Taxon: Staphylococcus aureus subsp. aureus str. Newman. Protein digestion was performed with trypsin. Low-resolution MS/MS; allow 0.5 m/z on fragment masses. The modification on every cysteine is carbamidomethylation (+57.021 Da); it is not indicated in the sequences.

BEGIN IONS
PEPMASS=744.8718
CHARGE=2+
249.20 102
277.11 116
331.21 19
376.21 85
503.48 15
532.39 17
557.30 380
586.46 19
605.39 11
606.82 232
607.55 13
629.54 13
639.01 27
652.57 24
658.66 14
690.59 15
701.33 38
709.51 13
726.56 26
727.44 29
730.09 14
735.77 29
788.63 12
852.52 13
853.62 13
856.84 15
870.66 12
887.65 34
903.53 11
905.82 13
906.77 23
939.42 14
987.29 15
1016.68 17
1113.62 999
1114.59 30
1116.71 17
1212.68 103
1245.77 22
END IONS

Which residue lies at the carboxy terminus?
Lysine, written K.

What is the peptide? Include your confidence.
YIVPEWDNVEPK - 0.99

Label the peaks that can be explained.
249.20: a2; 277.11: b2; 376.21: b3; 557.30: y9 2+; 606.82: y10 2+; 701.33: y6; 887.65: y7; 1113.62: y9; 1114.59: y9 isotope; 1212.68: y10; 1245.77: b10

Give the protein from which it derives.
5-methyltetrahydropteroyltriglutamate--homocysteine methyltransferase (metE, A6QE38), residues 120 to 131.